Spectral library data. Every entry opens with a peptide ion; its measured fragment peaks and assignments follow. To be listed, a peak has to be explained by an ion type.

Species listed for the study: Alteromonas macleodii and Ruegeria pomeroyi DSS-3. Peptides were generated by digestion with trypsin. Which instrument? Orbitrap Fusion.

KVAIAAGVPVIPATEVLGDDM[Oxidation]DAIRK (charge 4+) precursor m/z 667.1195
[252.134, 119] int PAT-H2O
[270.145, 226] int PAT
[299.171, 165] int AAGV
[303.213, 102] y(2)+
[310.212, 322] int PVI
[330.166, 130] int TEV
[399.187, 501] int PATE
[487.334, 217] y(4)+
[498.253, 398] int PATEV
[549.607, 161] y(15)+++
[549.940, 182] y(15)+++ isotope
[602.364, 107] y(5)+
[611.394, 729] b(7)+
[682.459, 168] a(8)+
[710.455, 961] b(8)+
[739.863, 168] y(13)++
[749.394, 118] y(6)+
[775.377, 106] y(14)++
[791.905, 301] y(15)-CH4SO++
[814.902, 124] y(15)-H2O++
[823.905, 1000] y(15)++
[864.428, 131] y(7)+
[880.445, 169] y(16)++
[880.944, 201] y(16)++ isotope
[906.577, 475] b(10)+
[972.474, 304] y(9)-CH4SO+
[978.512, 129] y(18)++
[1019.662, 105] b(11)+
[1036.471, 554] y(9)+
[1085.555, 228] y(10)-CH4SO+
[1149.555, 402] y(10)+
[1248.627, 158] y(11)+
[1582.803, 104] y(15)-CH4SO+
[1646.802, 182] y(15)+
Confidence: 99%

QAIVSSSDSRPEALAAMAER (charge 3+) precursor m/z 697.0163
[158.092, 37] y(1)-NH3+
[172.108, 237] a(2)+
[173.092, 38] int EA-CO
[175.119, 241] y(1)+
[182.092, 394] b(2)-H2O+
[183.076, 81] b(2)-NH3+
[187.108, 43] int VS
[200.103, 401] b(2)+
[201.087, 52] int EA
[295.176, 204] b(3)-H2O+
[296.158, 187] b(3)-NH3+
[313.186, 332] b(3)+
[358.172, 43] y(3)-NH3+
[394.245, 76] b(4)-H2O+
[395.229, 51] b(4)-NH3+
[506.239, 37] y(4)+
[577.276, 61] y(5)+
[648.312, 71] y(6)+
[651.334, 745] y(12)++
[691.012, 244] prec-H2O+++
[708.847, 43] y(13)++
[752.363, 102] y(14)++
[770.366, 69] b(8)-H2O+
[795.880, 296] y(15)++
[830.389, 71] y(16)-H2O++
[832.432, 92] y(8)+
[839.396, 1000] y(16)++
[879.925, 39] y(17)-H2O++
[888.930, 721] y(17)++
[945.471, 454] y(18)++
[980.991, 87] y(19)++
[1058.528, 260] y(10)+
Confidence: 99%

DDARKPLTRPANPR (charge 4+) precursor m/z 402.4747
[159.077, 82] int DA-CO
[175.120, 127] y(1)+
[183.150, 130] int PL-CO
[187.073, 49] int DA
[203.067, 185] a(2)+
[211.144, 39] int PL
[228.146, 63] int AR
[231.062, 131] b(2)+
[255.148, 137] y(2)-NH3+
[272.173, 189] y(2)+
[277.657, 60] y(5)++
[283.141, 38] int PAN
[285.205, 105] int RK
[341.203, 306] y(9)+++
[343.173, 41] int DAR
[344.963, 278] y(12)++++
[345.213, 278] y(12)++++ isotope
[355.706, 40] y(6)++
[356.242, 460] int ARK
[373.719, 150] y(13)++++
[373.969, 128] y(13)++++ isotope
[386.215, 52] y(3)+
[397.973, 46] prec-H2O++++
[398.221, 147] prec-NH3++++
[398.471, 114] prec-NH3++++ isotope
[406.232, 795] y(7)++
[435.936, 56] y(11)+++
[436.273, 63] y(11)+++ isotope
[457.258, 52] y(4)+
[458.202, 50] b(4)+
[459.615, 715] y(12)+++
[462.774, 878] y(8)++
[471.269, 153] int DARK
[497.957, 369] y(13)+++
[498.292, 378] y(13)+++ isotope
[502.296, 50] y(9)-H2O++
[502.791, 78] y(9)-NH3++
[511.301, 1000] y(9)++
[518.779, 38] b(9)-NH3++
[554.306, 386] y(5)+
[575.349, 78] y(10)++
[586.297, 223] b(5)+
[794.428, 76] y(7)-NH3+
Confidence: 99%